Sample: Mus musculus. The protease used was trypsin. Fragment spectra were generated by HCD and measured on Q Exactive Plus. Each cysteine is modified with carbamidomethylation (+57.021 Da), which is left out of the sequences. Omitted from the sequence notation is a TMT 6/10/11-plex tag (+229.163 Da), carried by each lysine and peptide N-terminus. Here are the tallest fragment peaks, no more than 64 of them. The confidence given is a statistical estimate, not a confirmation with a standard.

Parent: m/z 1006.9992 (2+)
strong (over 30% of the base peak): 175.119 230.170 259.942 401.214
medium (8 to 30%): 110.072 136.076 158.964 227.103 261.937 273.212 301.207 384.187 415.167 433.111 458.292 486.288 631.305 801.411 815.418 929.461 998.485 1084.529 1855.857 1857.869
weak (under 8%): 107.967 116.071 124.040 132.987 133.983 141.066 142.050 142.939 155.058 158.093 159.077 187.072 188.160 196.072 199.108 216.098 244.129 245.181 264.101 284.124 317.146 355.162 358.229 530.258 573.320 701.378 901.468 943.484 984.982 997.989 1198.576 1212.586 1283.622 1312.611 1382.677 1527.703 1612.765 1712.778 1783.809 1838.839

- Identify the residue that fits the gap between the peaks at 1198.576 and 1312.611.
  The peaks are 114.035 apart, matching asparagine (N) with residue mass 114.043.

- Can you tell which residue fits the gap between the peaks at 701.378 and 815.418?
  That is a gap of 114.040, so it matches asparagine (N) (residue mass 114.043).

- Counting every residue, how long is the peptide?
  The peptide has 17 residues.

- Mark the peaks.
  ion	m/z
y1-NH3	158.093
GE-CO internal	159.077
y1	175.119
GE internal	187.072
EP-CO internal	199.108
QS internal	216.098
EP internal	227.103
intact tag	230.170
a1	273.212
PGE internal	284.124
b1	301.207
PGEA internal	355.162
b2	358.229
y3-NH3	384.187
y3	401.214
a3	458.292
b3	486.288
y4	530.258
b4	573.320
y5	631.305
b5	701.378
y7	801.411
b6	815.418
a7	901.468
b7	929.461
p-H2O²⁺	997.989
p-NH3²⁺	998.485
y10	1084.529
y11	1198.576
b10	1212.586
b11	1283.622
y12	1312.611
b12	1382.677
y14	1527.703
b14	1612.765
y16	1712.778

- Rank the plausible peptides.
  1. AGQSQNNPGEAVTEPER, probability 90%

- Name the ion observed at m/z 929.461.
  At m/z 929.461 the ion is b7, which denotes the first 7 residues (AGQSQNN), charge 1+.

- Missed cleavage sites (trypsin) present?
  Missed sites: 0.

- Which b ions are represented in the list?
  b1, b2, b3, b4, b5, b6, b7, b10, b11, b12 and b14.

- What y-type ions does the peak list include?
  y1, y3, y4, y5, y7, y10, y11, y12, y14 and y16.